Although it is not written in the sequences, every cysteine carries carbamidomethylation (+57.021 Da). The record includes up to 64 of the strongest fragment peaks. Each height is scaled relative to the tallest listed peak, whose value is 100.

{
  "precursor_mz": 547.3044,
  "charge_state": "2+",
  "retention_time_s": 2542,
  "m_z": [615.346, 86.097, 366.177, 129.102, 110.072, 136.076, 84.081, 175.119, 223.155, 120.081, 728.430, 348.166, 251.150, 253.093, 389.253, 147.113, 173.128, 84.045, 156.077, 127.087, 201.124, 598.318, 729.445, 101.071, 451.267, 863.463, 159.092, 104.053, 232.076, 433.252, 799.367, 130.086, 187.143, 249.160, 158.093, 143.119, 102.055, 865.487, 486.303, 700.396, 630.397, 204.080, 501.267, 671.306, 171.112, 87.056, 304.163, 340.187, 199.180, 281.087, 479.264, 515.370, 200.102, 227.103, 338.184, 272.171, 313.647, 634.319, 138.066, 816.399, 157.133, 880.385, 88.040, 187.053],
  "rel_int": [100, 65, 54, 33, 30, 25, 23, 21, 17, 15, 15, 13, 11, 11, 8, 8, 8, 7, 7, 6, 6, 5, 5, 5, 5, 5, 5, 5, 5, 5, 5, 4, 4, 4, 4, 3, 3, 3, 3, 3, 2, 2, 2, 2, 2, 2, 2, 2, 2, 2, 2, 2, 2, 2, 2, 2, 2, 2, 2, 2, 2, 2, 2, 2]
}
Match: LDHIPELTR (prob. 99%)
Modifications: none; Formula: C48H80N14O15; Monoisotopic mass: 1092.5928 Da; Backbone bonds with an ion: 5 of 8; Protein: Uncharacterized protein (DPMN_094886, A0A9D4L5H9); Position in protein: 544-552; Taxon: Dreissena polymorpha; Neutral mass: 1092.594 Da
Annotation:
m/z 175.12: y(1) +R
m/z 389.25: y(3) +LT
m/z 615.35: y(5) +PE
m/z 728.43: y(6) +I
m/z 865.49: y(7) +H
m/z 433.25: y(7)++
m/z 366.18: b(3) +LDH
m/z 479.26: b(4) +I
m/z 158.09: y(1)-NH3
m/z 501.27: y(4)-NH3
m/z 598.32: y(5)-NH3
m/z 348.17: b(3)-H2O
m/z 201.12: a(2)
m/z 338.18: a(3)
m/z 451.27: a(4)
m/z 223.16: HI-CO internal
m/z 227.10: PE internal
m/z 251.15: HI internal
m/z 253.09: DH internal
m/z 340.19: IPE internal
m/z 84.05: imm. E-H2O
m/z 86.10: imm. L/I
m/z 88.04: imm. D
m/z 102.06: imm. E
m/z 110.07: imm. H

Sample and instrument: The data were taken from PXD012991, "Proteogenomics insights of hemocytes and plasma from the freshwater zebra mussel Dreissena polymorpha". Organism of origin: Dreissena polymorpha. The enzyme used for digestion was trypsin. Which instrument? Q Exactive.